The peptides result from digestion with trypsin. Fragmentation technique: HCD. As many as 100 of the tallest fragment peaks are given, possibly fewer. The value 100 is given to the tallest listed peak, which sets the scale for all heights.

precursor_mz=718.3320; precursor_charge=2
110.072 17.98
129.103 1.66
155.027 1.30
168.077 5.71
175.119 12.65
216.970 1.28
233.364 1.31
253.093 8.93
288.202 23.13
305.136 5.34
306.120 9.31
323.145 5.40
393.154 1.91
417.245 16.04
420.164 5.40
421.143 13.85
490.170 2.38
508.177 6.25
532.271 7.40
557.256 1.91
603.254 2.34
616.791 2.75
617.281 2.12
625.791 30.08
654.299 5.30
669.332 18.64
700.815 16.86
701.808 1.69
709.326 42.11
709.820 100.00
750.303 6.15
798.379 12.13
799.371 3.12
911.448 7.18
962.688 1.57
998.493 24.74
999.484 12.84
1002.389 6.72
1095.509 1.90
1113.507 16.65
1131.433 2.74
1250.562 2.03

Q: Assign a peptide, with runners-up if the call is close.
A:
* QGHDSLEHDELR, very strong, 99%

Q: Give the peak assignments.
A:
110.072: imm. H
168.077: b2-H2O
175.119: y1
253.093: int. HD
288.202: y2
305.136: b3-H2O
306.120: b3-NH3
323.145: b3
417.245: y3
420.164: b4-H2O
421.143: b4-NH3
508.177: b5-NH3
532.271: y4
557.256: y9²⁺
616.791: y10-H2O²⁺
617.281: y10-NH3²⁺
625.791: y10²⁺
654.299: y11²⁺
669.332: y5
709.326: precursor-H2O²⁺
709.820: precursor-NH3²⁺
750.303: b7-NH3
798.379: y6
911.448: y7
998.493: y8
1002.389: b9-NH3
1095.509: y9-H2O
1113.507: y9
1131.433: b10-NH3
1250.562: y10